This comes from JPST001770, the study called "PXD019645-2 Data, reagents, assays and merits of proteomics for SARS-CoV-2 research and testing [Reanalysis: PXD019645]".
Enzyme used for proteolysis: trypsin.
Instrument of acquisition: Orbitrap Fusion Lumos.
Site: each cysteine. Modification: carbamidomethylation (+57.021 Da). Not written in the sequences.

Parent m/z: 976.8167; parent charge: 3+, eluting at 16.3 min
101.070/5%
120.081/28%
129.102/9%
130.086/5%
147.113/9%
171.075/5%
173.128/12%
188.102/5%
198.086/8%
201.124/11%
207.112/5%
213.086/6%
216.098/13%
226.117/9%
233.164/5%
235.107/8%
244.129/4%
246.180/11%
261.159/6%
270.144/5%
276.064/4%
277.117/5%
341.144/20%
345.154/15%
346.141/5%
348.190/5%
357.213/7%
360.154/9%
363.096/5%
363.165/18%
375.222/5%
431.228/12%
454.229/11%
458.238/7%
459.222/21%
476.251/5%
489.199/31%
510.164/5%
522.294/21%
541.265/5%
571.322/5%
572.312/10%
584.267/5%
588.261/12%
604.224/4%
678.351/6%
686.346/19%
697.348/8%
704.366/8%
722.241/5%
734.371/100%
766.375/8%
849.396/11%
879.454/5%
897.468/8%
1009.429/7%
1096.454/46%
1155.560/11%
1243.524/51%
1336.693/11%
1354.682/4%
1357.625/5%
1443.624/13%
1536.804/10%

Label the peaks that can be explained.
147.113 is y1 +K, 246.180 is y2 +V, 375.222 is y3 +E, 522.294 is y4 +F, 734.371 is y6 +PD, 849.396 is y7 +D, 1009.429 is y8 +C, 1096.454 is y9 +S, 1243.524 is y10 +F, 1443.624 is y12 +SI, 216.098 is b2 +QS, 363.165 is b3 +F, 476.251 is b4 +L, 704.366 is b6 +LD, 129.102 is y1-H2O, 130.086 is y1-NH3, 357.213 is y3-H2O, 198.086 is b2-H2O, 345.154 is b3-H2O, 346.141 is b3-NH3, 458.238 is b4-H2O, 459.222 is b4-NH3, 571.322 is b5-H2O, 572.312 is b5-NH3, 686.346 is b6-H2O, 1155.560 is b10-NH3, 1354.682 is b12-H2O, 678.351 is b12-NH3++, 101.070 is a1, 188.102 is a2, 173.128 is internal-LS-CO, 201.124 is internal-LS, 207.112 is internal-SF-CO, 213.086 is internal-DP, 226.117 is internal-PQ, 233.164 is internal-FL-CO, 235.107 is internal-SF, 244.129 is internal-DK, 261.159 is internal-FL, 276.064 is internal-CD, 277.117 is internal-FE, 341.144 is internal-PQD, 348.190 is internal-SFL, 360.154 is internal-PDF, 363.096 is internal-SCD, 454.229 is internal-PQDL, 489.199 is internal-PDFE, 510.164 is internal-FSCD, 588.261 is internal-PDFEV, 120.081 is Imm-F

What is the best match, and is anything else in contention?
QSFLLDKPQDLSISIFSCDPDFEVK (0.99)

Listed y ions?
y1, y2, y3, y4, y6, y7, y8, y9, y10 and y12.

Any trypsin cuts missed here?
There are none.

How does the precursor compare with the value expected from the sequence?
Taking 976.8160 as the calculated m/z, the error equals +0.7 ppm.

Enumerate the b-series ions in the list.
b2, b3, b4 and b6.